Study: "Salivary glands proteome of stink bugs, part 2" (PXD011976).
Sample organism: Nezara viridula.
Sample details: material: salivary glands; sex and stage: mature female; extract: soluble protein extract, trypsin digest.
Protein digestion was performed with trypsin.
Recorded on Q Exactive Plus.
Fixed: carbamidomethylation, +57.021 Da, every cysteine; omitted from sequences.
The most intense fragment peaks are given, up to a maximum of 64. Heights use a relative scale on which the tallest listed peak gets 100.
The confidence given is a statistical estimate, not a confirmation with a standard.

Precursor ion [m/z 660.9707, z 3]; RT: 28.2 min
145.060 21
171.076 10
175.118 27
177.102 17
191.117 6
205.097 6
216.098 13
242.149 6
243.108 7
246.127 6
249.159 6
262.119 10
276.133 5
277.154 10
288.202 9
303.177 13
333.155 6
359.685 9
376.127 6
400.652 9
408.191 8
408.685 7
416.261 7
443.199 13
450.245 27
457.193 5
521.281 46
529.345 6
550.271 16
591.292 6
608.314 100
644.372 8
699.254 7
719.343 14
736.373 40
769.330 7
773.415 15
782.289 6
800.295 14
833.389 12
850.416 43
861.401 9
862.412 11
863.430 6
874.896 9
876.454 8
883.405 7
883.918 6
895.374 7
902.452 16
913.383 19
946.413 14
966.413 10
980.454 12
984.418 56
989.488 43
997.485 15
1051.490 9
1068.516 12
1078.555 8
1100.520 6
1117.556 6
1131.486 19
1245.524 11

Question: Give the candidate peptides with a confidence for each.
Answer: SGACGEHTLAFNQSAFQR - confident

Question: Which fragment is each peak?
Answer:
b2	145.060
y1	175.118
b3	216.098
internal NQ	243.108
internal FN	262.119
internal FQ	276.133
y2	303.177
y6-H2O(2+)	359.685
b4	376.127
b8(2+)	400.652
y3	450.245
b9(2+)	457.193
y4	521.281
y5-NH3	591.292
y5	608.314
b7	699.254
y6-NH3	719.343
y6	736.373
b8-H2O	782.289
b8	800.295
y7-NH3	833.389
y7	850.416
y15-NH3(2+)	874.896
y15(2+)	883.405
b9-H2O	895.374
b9	913.383
b10-H2O	966.413
y8-NH3	980.454
b10	984.418
y8	997.485
y9-NH3	1051.490
y9	1068.516
b11	1131.486
b12	1245.524
Probably co-isolated: GFQSEEDLQLR [z=2] - b2 205.097, y2 288.202, b3 333.155, y3 416.261, y4 529.345, y5 644.372, y6 773.415, y7 902.452, y8 989.488